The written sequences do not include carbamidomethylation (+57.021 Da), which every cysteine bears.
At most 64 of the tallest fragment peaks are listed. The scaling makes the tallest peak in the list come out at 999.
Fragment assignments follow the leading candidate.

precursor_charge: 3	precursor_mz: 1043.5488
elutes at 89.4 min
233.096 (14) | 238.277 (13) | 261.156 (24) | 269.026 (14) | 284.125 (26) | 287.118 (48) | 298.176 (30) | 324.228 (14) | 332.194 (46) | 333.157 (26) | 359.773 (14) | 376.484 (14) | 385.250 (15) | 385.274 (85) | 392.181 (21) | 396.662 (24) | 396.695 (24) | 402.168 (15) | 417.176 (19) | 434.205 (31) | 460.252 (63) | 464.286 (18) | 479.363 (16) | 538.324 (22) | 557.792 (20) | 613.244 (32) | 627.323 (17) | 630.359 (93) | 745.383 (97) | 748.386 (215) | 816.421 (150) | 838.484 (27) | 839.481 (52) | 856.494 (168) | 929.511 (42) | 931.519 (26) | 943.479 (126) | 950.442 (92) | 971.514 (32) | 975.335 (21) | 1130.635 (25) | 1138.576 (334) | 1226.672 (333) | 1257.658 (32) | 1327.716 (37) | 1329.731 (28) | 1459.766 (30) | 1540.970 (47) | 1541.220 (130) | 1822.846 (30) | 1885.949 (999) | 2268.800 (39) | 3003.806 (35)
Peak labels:
y3+ +GGK	261.156
y4+ +A	332.194
y5+ +Q	460.252
y7+ +GI	630.359
y8+ +D	745.383
y9+ +A	816.421
y10+ +I	929.511
y13+ +PSL	1226.672
y14+ +T	1327.716
b3+ +QGF	333.157
b4+ +T	434.205
b8+	856.494
b9+ +D	971.514
b4-NH3+	417.176
b6-NH3+	627.323
b8-H2O+	838.484
b18-NH3+	1885.949
int(MT)	233.096
int(PSL)	298.176
int(PIL)	324.228
int(PILVD)	538.324
Best match: QGFTPILVDVDAETALMTPSLIADGIQAGGK (confidence 0.90)
PTMs: none | Theoretical neutral mass: 3127.6111 Da | Error: +4.3 ppm | Bond coverage: 13 of 30 | Measured neutral mass: 3127.625 Da

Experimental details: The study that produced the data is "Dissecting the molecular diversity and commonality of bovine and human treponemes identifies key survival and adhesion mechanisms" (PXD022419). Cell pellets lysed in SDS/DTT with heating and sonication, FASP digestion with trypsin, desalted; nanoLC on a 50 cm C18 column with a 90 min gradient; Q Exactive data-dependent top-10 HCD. Sample conditions: organism: Treponema phagedenis; material: cell pellet. Digestion: trypsin. Spectrometer: Q Exactive.